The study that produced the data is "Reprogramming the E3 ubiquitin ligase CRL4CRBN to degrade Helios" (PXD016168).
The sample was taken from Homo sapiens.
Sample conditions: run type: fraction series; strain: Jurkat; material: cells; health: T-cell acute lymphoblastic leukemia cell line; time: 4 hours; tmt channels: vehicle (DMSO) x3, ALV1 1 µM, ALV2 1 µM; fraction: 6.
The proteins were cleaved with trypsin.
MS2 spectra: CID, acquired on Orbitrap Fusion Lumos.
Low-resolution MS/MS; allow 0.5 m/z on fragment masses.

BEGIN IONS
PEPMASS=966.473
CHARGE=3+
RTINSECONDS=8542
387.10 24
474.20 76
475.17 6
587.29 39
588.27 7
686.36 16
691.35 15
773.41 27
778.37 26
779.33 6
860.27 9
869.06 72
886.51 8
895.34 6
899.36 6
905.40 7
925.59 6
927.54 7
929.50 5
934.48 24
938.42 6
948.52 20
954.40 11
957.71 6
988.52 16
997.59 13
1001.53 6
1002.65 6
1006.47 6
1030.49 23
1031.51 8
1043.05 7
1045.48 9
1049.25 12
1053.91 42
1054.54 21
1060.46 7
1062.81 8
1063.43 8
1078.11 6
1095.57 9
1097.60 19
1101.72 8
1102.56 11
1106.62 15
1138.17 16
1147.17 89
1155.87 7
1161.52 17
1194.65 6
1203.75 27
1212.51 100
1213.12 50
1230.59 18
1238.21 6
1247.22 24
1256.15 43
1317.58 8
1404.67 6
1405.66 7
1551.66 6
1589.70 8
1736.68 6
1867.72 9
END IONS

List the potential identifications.
- (tmt)-MTTQSPLNQSSM(ox)NAMGSLSVLSPDR, probability 0.98

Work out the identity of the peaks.
* 1212.51 = b21++
* 1147.17 = b20-H2O++
* 474.20 = y4
* 869.06 = b14++
* 1256.15 = b22++
* 1053.91 = b18-H2O++
* 587.29 = y5
* 1203.75 = b21-H2O++
* 773.41 = y7
* 778.37 = b5
* 387.10 = y3
* 1247.22 = b22-H2O++
* 934.48 = b15++
* 1030.49 = y10
* 1097.60 = b19-H2O++
* 1230.59 = b9
* 1161.52 = y11
* 988.52 = b7
* 686.36 = y6
* 1106.62 = b19++
* 691.35 = b4
* 997.59 = b17-H2O++
* 954.40 = b16-H2O++ or b16-NH3++
* 1102.56 = b8
* 1867.72 = b15
* 1063.43 = b18++
* 1031.51 = y10 13C
* 1317.58 = b10
* 886.51 = y8
* 1060.46 = y20++
* 588.27 = y5 13C
* 475.17 = y4 13C
* 925.59 = b15-H2O++
* 1006.47 = b17++
* 1551.66 = b12
* 779.33 = b5 13C
* 1404.67 = b11
* 1736.68 = b14

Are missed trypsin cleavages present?
No, none.

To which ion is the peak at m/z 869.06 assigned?
m/z 869.06 corresponds to b14++, i.e. the first 14 residues (MTTQSPLNQSSMNA), charge 2+.